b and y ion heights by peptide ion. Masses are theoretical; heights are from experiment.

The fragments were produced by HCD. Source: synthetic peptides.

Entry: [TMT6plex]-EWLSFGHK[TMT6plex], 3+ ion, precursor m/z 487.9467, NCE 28
(257.171 m/z, 100.0) (y2²⁺);
(285.682 m/z, 67.0) (y3²⁺);
(359.213 m/z, 47.0) (b1);
(376.276 m/z, 68.0) (y1);
(402.732 m/z, 20.0) (y5²⁺);
(513.335 m/z, 35.0) (y2);
(543.782 m/z, 21.0) (b7²⁺);
(545.292 m/z, 17.0) (b2);
(552.314 m/z, 7.0) (y7²⁺);
(570.356 m/z, 45.0) (y3);
(658.376 m/z, 30.0) (b3);
(717.424 m/z, 7.0) (y4);
(745.408 m/z, 41.0) (b4);
(804.457 m/z, 9.0) (y5);
(892.477 m/z, 12.0) (b5);
(949.498 m/z, 31.0) (b6)

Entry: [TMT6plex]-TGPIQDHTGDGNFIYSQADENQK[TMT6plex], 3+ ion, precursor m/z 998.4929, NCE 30
(331.218 m/z, 8.0) (b1);
(376.276 m/z, 24.0) (y1);
(388.239 m/z, 6.0) (b2);
(489.764 m/z, 14.0) (b7²⁺);
(504.334 m/z, 16.0) (y2);
(531.275 m/z, 5.0) (y7²⁺);
(540.288 m/z, 17.0) (b8²⁺);
(568.799 m/z, 9.0) (b9²⁺);
(598.376 m/z, 11.0) (b4);
(618.377 m/z, 21.0) (y3);
(626.312 m/z, 37.0) (b10²⁺);
(654.823 m/z, 14.0) (b11²⁺);
(711.844 m/z, 80.0) (b12²⁺);
(726.435 m/z, 13.0) (b5);
(747.420 m/z, 27.0) (y4);
(785.378 m/z, 100.0) (b13²⁺);
(841.462 m/z, 45.0) (b6);
(841.920 m/z, 42.0) (b14²⁺);
(862.447 m/z, 36.0) (y5);
(923.452 m/z, 16.0) (b15²⁺);
(933.484 m/z, 42.0) (y6);
(957.955 m/z, 8.0) (y15²⁺);
(978.521 m/z, 22.0) (b7);
(1008.479 m/z, 2.0) (y16²⁺);
(1030.997 m/z, 4.0) (b17²⁺);
(1061.542 m/z, 20.0) (y7);
(1066.516 m/z, 3.0) (b18²⁺);
(1077.009 m/z, 2.0) (y17²⁺);
(1079.568 m/z, 7.0) (b8);
(1124.029 m/z, 3.0) (b19²⁺);
(1136.590 m/z, 2.0) (b9);
(1148.574 m/z, 55.0) (y8);
(1251.617 m/z, 9.0) (b10);
(1308.638 m/z, 2.0) (b11);
(1311.638 m/z, 64.0) (y9);
(1332.130 m/z, 1.0) (y22²⁺);
(1422.681 m/z, 4.0) (b12);
(1424.722 m/z, 16.0) (y10);
(1569.750 m/z, 4.0) (b13);
(1571.790 m/z, 7.0) (y11);
(1682.834 m/z, 3.0) (b14);
(1685.833 m/z, 2.0) (y12);
(1742.855 m/z, 5.0) (y13);
(1845.897 m/z, 1.0) (b15);
(1914.903 m/z, 3.0) (y15)

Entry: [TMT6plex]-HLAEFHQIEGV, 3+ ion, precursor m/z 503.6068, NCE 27
(118.086 m/z, 20.0) (y1);
(175.108 m/z, 41.0) (y2);
(240.660 m/z, 5.0) (b2²⁺);
(276.179 m/z, 9.0) (b3²⁺);
(304.150 m/z, 4.0) (y3);
(340.700 m/z, 5.0) (b4²⁺);
(367.229 m/z, 14.0) (b1);
(414.234 m/z, 1.0) (b5²⁺);
(480.313 m/z, 6.0) (b2);
(482.764 m/z, 23.0) (b6²⁺);
(546.793 m/z, 100.0) (b7²⁺);
(551.350 m/z, 2.0) (b3);
(603.335 m/z, 49.0) (b8²⁺);
(667.856 m/z, 84.0) (b9²⁺);
(680.393 m/z, 6.0) (b4);
(682.352 m/z, 2.0) (y6);
(696.367 m/z, 60.0) (b10²⁺);
(827.461 m/z, 7.0) (b5);
(829.420 m/z, 1.0) (y7);
(958.463 m/z, 2.0) (y8);
(964.520 m/z, 6.0) (b6)

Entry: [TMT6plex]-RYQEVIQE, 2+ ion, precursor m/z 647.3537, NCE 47
(148.060 m/z, 9.0) (y1);
(276.119 m/z, 3.0) (y2);
(386.271 m/z, 15.0) (b1);
(403.722 m/z, 100.0) (b4²⁺);
(453.256 m/z, 15.0) (b5²⁺);
(509.798 m/z, 3.0) (b6²⁺);
(549.335 m/z, 19.0) (b2);
(677.393 m/z, 10.0) (b3);
(806.436 m/z, 55.0) (b4);
(905.504 m/z, 12.0) (b5);
(1018.588 m/z, 1.0) (b6)

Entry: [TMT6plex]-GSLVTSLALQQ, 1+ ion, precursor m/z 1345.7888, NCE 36
(147.076 m/z, 2.0) (y1);
(275.135 m/z, 2.0) (y2);
(287.192 m/z, 10.0) (b1);
(374.224 m/z, 44.0) (b2);
(388.219 m/z, 1.0) (y3);
(487.308 m/z, 100.0) (b3);
(586.376 m/z, 91.0) (b4);
(687.424 m/z, 63.0) (b5);
(774.456 m/z, 93.0) (b6);
(887.540 m/z, 59.0) (b7);
(958.577 m/z, 73.0) (b8);
(1071.661 m/z, 13.0) (b9);
(1199.720 m/z, 5.0) (b10)

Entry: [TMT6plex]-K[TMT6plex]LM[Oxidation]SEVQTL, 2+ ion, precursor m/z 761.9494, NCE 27
(132.102 m/z, 3.0) (y1);
(233.150 m/z, 7.0) (y2);
(361.208 m/z, 8.0) (y3);
(467.793 m/z, 1.0) (b4²⁺);
(532.315 m/z, 18.0) (b5²⁺);
(581.849 m/z, 31.0) (b6²⁺);
(587.428 m/z, 4.0) (b1);
(645.878 m/z, 100.0) (b7²⁺);
(696.402 m/z, 65.0) (b8²⁺);
(700.512 m/z, 2.0) (b2);
(847.548 m/z, 2.0) (b3);
(1063.622 m/z, 4.0) (b5);
(1162.691 m/z, 8.0) (b6);
(1290.749 m/z, 2.0) (b7)

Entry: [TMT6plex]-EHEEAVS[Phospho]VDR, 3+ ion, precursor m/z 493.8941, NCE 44
(175.119 m/z, 91.0) (y1);
(248.639 m/z, 42.0) (b2²⁺);
(290.146 m/z, 12.0) (y2);
(313.161 m/z, 45.0) (b3²⁺);
(359.213 m/z, 100.0) (b1);
(377.682 m/z, 30.0) (b4²⁺);
(389.214 m/z, 11.0) (y3);
(413.201 m/z, 9.0) (b5²⁺);
(496.272 m/z, 100.0) (b2);
(625.314 m/z, 19.0) (b3);
(754.357 m/z, 6.0) (b4);
(825.394 m/z, 2.0) (b5)

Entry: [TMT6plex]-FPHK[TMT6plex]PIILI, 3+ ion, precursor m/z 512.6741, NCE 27
(132.102 m/z, 4.0) (y1);
(245.186 m/z, 13.3) (y2);
(306.179 m/z, 4.0) (b3²⁺);
(358.270 m/z, 2.7) (y3);
(377.239 m/z, 8.0) (b1);
(484.808 m/z, 100.0) (b4²⁺);
(568.407 m/z, 12.0) (y5);
(580.392 m/z, 1.3) (y8²⁺);
(589.876 m/z, 21.3) (b6²⁺);
(611.350 m/z, 1.3) (b3);
(646.418 m/z, 40.0) (b7²⁺);
(702.960 m/z, 17.3) (b8²⁺)

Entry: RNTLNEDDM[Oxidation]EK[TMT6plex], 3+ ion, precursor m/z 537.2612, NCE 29
(271.151 m/z, 7.0) (b2);
(326.681 m/z, 33.0) (y3²⁺);
(364.688 m/z, 7.0) (b6²⁺);
(372.199 m/z, 10.0) (b3);
(376.276 m/z, 100.0) (y1);
(384.194 m/z, 27.0) (y4²⁺);
(441.707 m/z, 7.0) (y5²⁺);
(479.715 m/z, 9.0) (b8²⁺);
(485.283 m/z, 45.0) (b4);
(505.318 m/z, 94.0) (y2);
(506.229 m/z, 3.0) (y6²⁺);
(553.233 m/z, 8.0) (b9²⁺);
(563.250 m/z, 5.0) (y7²⁺);
(599.326 m/z, 38.0) (b5);
(617.754 m/z, 4.0) (b10²⁺);
(652.354 m/z, 14.0) (y3);
(728.369 m/z, 22.0) (b6);
(767.381 m/z, 11.0) (y4);
(843.396 m/z, 30.0) (b7);
(882.408 m/z, 6.0) (y5);
(958.422 m/z, 39.0) (b8);
(1105.458 m/z, 5.0) (b9)

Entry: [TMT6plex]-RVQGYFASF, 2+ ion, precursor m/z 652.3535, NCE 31
(166.086 m/z, 31.0) (y1);
(253.118 m/z, 48.0) (y2);
(324.155 m/z, 4.0) (y3);
(335.714 m/z, 6.0) (b4²⁺);
(386.271 m/z, 6.0) (b1);
(417.245 m/z, 28.0) (b5²⁺);
(471.224 m/z, 2.0) (y4);
(485.340 m/z, 3.0) (b2);
(490.779 m/z, 77.0) (b6²⁺);
(526.298 m/z, 100.0) (b7²⁺);
(569.814 m/z, 78.0) (b8²⁺);
(613.398 m/z, 5.0) (b3);
(670.420 m/z, 5.0) (b4);
(833.483 m/z, 28.0) (b5);
(980.552 m/z, 34.0) (b6);
(1051.589 m/z, 42.0) (b7);
(1138.621 m/z, 12.0) (b8)

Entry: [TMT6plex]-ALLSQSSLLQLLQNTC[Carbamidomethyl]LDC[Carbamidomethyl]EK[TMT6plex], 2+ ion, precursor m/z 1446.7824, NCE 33
(301.207 m/z, 41.0) (b1);
(376.276 m/z, 64.0) (y1);
(414.291 m/z, 57.0) (b2);
(505.318 m/z, 14.0) (y2);
(527.375 m/z, 72.0) (b3);
(614.407 m/z, 40.0) (b4);
(665.349 m/z, 100.0) (y3);
(742.466 m/z, 54.0) (b5);
(780.376 m/z, 49.0) (y4);
(829.498 m/z, 37.0) (b6);
(893.460 m/z, 23.0) (y5);
(916.530 m/z, 60.0) (b7);
(1029.614 m/z, 76.0) (b8);
(1053.491 m/z, 30.0) (y6);
(1142.698 m/z, 79.0) (b9);
(1154.538 m/z, 37.0) (y7);
(1268.581 m/z, 37.0) (y8);
(1270.757 m/z, 51.0) (b10);
(1383.841 m/z, 38.0) (b11);
(1396.640 m/z, 29.0) (y9);
(1496.925 m/z, 25.0) (b12);
(1509.724 m/z, 29.0) (y10);
(1750.867 m/z, 12.0) (y12)